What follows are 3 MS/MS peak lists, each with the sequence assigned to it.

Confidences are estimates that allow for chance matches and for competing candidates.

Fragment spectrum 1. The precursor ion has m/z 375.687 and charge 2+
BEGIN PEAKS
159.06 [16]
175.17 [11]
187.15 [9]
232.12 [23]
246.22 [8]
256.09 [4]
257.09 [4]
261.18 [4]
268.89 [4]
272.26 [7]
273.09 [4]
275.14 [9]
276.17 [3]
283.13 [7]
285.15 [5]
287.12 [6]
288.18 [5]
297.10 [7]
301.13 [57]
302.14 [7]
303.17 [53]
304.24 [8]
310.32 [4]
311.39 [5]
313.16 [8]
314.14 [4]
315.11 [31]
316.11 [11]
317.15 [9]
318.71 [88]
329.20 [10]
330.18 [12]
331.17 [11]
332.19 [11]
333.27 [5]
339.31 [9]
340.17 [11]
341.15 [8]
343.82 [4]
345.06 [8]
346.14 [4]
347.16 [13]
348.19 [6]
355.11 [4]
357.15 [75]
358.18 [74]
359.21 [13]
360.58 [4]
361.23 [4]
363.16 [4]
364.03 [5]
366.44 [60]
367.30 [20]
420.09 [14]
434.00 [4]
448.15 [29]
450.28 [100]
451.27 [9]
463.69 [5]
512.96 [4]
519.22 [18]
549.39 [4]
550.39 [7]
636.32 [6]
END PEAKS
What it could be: {"GGWFAGR": "almost certain"}
Chemical formula: C35H47N11O8 | Residues whose order the peaks leave open: none
Marked peaks: [(175.17, "y1 +R"), (232.12, "y2 +G"), (303.17, "y3 +A"), (450.28, "y4 +F"), (636.32, "y5 +W"), (318.71, "y5++"), (347.16, "y6++ +G"), (301.13, "b3 +GGW"), (448.15, "b4 +F"), (519.22, "b5 +A"), (285.15, "y3-H2O"), (283.13, "b3-H2O"), (366.44, "prec-H2O++"), (159.06, "W immonium"), (451.27, "y4 isotope")]

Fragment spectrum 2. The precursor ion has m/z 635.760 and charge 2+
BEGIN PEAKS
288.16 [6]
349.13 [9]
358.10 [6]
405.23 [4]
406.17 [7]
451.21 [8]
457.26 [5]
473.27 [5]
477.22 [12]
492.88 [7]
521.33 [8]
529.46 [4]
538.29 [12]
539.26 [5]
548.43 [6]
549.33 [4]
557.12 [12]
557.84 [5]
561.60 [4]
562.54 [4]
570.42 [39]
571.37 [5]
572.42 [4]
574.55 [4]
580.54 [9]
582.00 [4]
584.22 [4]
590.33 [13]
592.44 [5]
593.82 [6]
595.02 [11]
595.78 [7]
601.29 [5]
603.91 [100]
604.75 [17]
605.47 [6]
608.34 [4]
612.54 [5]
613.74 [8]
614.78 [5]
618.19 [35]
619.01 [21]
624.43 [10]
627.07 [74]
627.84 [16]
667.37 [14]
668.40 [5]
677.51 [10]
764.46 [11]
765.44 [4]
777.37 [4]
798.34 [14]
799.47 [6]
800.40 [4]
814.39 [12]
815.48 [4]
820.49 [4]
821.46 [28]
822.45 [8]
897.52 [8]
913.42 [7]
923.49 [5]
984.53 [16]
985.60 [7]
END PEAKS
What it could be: {"MPEVM[Oxidation]SEM[Oxidation]ER": "highly likely", "M[Oxidation]PEVMSEM[Oxidation]ER": "less likely"}
Chemical formula: C49H83N13O20S3 | Residues whose order the peaks leave open: P2-E3, M8-R10
Marked peaks (first sequence): [(451.21, "y3 +M[Oxidation]ER"), (580.54, "y4 +E"), (667.37, "y5 +S"), (814.39, "y6 +M[Oxidation]"), (913.42, "y7 +V"), (570.42, "y9++ +PE"), (358.10, "b3 +MPE"), (820.49, "b7"), (627.07, "prec-H2O++"), (668.40, "y5 isotope"), (815.48, "y6 isotope")]

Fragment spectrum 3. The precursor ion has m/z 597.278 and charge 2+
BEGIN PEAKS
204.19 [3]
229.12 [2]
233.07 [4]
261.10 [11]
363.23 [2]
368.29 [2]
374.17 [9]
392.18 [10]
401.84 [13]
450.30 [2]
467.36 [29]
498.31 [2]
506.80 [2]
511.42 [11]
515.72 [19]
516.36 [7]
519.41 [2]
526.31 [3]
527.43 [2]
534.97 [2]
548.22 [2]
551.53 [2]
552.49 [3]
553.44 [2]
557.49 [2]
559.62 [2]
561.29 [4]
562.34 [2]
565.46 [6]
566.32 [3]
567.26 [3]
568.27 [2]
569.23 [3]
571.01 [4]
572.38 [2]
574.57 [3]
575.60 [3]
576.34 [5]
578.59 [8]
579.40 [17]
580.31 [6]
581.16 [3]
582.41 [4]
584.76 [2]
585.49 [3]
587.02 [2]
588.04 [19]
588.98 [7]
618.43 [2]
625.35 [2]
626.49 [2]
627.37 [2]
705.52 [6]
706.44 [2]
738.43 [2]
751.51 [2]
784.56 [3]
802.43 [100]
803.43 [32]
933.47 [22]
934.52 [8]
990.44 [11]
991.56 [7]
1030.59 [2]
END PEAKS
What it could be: {"YPMPEGSVEGK": "almost certain"}
Chemical formula: C52H80N12O18S | Residues whose order the peaks leave open: P4-E5, S7-E9, G10-K11
Marked peaks: [(204.19, "y2 +GK"), (519.41, "y5 +SVE"), (576.34, "y6 +G"), (802.43, "y8 +PE"), (401.84, "y8++"), (933.47, "y9 +M"), (467.36, "y9++"), (1030.59, "y10 +P"), (515.72, "y10++"), (261.10, "b2 +YP"), (392.18, "b3 +M"), (990.44, "b9"), (374.17, "b3-H2O"), (233.07, "a2"), (803.43, "y8 isotope"), (934.52, "y9 isotope"), (991.56, "b9 isotope")]

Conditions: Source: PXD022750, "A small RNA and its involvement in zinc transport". Taxonomy: Haloferax volcanii. Cells lysed by sonication; cytosolic and membrane fractions separated by ultracentrifugation; 20 µg protein by 1D SDS-PAGE, 10 gel slices, in-gel trypsin digestion; C18 nano-LC (EASY-nLC II), 86 min gradient, LTQ Orbitrap Velos Pro, label-free. Proteins were proteolysed with trypsin. Fragmentation by CID; spectra measured on LTQ Orbitrap Velos. MS2 resolution: low (0.5 m/z tolerance).